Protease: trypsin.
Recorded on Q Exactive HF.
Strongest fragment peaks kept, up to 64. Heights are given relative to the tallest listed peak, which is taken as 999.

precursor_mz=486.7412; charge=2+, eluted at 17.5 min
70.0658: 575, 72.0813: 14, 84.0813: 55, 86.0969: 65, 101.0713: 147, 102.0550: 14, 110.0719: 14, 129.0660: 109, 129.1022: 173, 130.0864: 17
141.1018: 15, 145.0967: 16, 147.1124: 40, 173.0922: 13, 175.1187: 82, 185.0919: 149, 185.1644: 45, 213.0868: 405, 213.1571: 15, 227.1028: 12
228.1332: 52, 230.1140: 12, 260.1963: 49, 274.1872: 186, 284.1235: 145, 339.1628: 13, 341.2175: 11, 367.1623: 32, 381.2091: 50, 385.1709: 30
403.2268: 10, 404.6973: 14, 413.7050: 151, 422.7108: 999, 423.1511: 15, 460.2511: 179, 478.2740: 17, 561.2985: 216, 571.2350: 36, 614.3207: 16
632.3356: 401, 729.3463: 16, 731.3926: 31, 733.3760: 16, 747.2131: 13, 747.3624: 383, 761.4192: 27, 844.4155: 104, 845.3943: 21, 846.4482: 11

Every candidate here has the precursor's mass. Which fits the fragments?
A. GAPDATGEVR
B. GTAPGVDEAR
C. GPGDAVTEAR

It is A, GAPDATGEVR. Ion types: b and y; matched: 10 for A, 2 for B and 1 for C.

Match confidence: very strong
Peak assignments:
immonium P 70.0658
immonium V 72.0813
a2+ 101.0713
immonium E 102.0550
b2+ 129.0660
int(AT-CO) 145.0967
int(AT) 173.0922
y1+ 175.1187
int(PD-CO) 185.0919
int(PD) 213.0868
int(ATG) 230.1140
y2+ 274.1872
int(APD) 284.1235
int(PDAT) 385.1709
y3+ 403.2268
y8-H2O++ 413.7050
y8++ 422.7108
y4+ 460.2511
y5+ 561.2985
int(PDATGE) 571.2350
y6-H2O+ 614.3207
y6+ 632.3356
y7-H2O+ 729.3463
y7+ 747.3624
y8+ 844.4155